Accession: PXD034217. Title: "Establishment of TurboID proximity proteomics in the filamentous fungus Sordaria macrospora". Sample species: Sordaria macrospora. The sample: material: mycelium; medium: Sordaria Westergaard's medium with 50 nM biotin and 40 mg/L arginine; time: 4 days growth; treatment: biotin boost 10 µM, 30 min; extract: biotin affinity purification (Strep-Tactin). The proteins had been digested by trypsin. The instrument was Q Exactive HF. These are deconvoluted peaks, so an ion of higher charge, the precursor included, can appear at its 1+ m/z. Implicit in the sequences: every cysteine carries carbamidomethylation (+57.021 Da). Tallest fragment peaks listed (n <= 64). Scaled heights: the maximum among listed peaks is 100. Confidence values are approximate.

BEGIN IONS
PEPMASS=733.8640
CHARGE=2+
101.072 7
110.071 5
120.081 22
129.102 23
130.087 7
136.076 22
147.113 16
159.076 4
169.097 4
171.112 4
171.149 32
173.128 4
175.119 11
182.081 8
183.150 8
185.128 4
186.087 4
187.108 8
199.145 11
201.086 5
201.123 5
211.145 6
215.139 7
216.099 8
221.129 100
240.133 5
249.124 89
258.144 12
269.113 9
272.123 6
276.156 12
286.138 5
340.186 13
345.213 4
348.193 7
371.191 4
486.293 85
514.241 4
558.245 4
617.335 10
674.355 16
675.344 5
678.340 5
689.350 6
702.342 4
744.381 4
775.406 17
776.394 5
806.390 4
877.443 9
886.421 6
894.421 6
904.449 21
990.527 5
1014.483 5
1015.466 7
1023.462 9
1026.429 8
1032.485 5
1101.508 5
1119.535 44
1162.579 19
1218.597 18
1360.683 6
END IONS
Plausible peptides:
1) TFVSQETGMPIEK (almost certain)
Mods: none
Calculated monoisotopic mass: 1465.7123 Da
Matched intensity: 67%
Backbone bonds with an ion: 9 of 12
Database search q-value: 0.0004
Protein's organism: Sordaria macrospora
Stretches of unproven order: T1-F2, S4-Q5, P10-I11
Fragment annotation: 101.072 is imm. Q, 120.081 is imm. F, 129.102 is y1-18, 130.087 is y1-17, 147.113 is y1, 159.076 is int TG, 169.097 is int VS-18, 183.150 is int PI-28, 187.108 is int VS, 211.145 is int PI, 216.099 is int SQ, 221.129 is a2, 249.124 is b2, 258.144 is y2-18, 276.156 is y2, 340.186 is int PIE, 348.193 is b3, 486.293 is y4, 617.335 is y5, 674.355 is y6, 775.406 is y7, 904.449 is y8, 1014.483 is y9-18, 1119.535 is y10, 1218.597 is y11